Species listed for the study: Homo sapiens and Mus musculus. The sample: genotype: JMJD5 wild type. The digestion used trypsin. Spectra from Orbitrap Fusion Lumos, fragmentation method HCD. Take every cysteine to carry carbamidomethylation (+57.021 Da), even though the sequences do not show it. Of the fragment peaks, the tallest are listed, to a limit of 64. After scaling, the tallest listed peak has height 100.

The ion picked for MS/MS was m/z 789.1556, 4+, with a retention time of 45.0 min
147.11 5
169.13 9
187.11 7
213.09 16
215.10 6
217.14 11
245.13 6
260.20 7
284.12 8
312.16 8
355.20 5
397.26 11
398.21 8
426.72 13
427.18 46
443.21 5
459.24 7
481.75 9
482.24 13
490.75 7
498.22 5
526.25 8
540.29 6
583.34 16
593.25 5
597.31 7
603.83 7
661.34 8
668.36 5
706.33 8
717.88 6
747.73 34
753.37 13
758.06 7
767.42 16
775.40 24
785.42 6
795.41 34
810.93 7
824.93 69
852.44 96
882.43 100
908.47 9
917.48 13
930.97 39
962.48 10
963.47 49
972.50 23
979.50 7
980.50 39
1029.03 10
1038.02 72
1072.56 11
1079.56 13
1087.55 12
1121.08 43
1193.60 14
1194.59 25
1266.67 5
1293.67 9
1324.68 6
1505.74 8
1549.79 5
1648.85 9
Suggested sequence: GPEVDIRDPKVDIDVPDVDVQGPDWHLK (0.99)
Mods: none
Chemical formula: C140H217N37O46
Calculated mass: 3152.5778 Da
Precursor error: +4.9 ppm
Share of listed intensity explained: 76%
Bond coverage: 18 of 27
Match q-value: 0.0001
Species: Homo sapiens
Observed mass: 3152.593 Da
Labelled peaks:
y1: 147.11
int VD-CO: 187.11
int DP: 213.09
int VD: 215.10
y2: 260.20
b3: 284.12
int DVP: 312.16
y3: 397.26
y6(2+): 398.21
y7(2+): 426.72
int DVPD: 427.18
int VDID: 443.21
y8-H2O(2+): 481.75
y8-NH3(2+): 482.24
y8(2+): 490.75
b5: 498.22
int PDVDV: 526.25
y9(2+): 540.29
y4: 583.34
b11(2+): 603.83
b12(2+): 661.34
int PKVDID: 668.36
b13(2+): 717.88
y13(2+): 753.37
y20(3+): 758.06
b14(2+): 775.40
y6: 795.41
b15(2+): 824.93
y7: 852.44
b8: 882.43
b17(2+): 930.97
y8-H2O: 962.48
y8-NH3: 963.47
y8: 980.50
b19(2+): 1038.02
y9: 1079.56
b20(2+): 1087.55
y10: 1194.59
y13: 1505.74
b14: 1549.79
b15: 1648.85